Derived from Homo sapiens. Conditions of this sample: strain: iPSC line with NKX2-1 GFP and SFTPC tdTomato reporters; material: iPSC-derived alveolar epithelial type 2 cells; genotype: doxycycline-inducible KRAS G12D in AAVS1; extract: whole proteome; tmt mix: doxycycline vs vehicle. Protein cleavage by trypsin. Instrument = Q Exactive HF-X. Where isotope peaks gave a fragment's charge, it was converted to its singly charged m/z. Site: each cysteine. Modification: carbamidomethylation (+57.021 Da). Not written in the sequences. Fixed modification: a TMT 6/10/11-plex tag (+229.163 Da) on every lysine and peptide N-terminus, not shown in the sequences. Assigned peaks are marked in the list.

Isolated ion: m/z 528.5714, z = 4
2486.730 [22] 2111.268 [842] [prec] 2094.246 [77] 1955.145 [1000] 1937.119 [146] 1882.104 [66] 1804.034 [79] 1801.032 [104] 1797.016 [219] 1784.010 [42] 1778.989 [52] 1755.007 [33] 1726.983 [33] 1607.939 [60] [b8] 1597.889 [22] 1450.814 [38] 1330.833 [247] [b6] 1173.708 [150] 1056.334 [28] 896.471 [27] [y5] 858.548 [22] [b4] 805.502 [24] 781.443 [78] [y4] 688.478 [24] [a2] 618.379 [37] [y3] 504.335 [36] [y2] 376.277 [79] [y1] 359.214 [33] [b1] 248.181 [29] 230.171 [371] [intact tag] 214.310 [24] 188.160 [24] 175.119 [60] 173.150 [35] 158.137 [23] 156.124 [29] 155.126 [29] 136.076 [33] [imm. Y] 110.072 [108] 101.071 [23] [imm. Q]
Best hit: EKAAKDYNQK (99%)
Molecular formula: C83[13C]16H163N19[15N]4O26
Bonds covered: 7 of 9
Source protein: DDB1- and CUL4-associated factor 13 (DCAF13, Q9NV06)
Residues: 367-376
Stretches of unproven order: K2-A4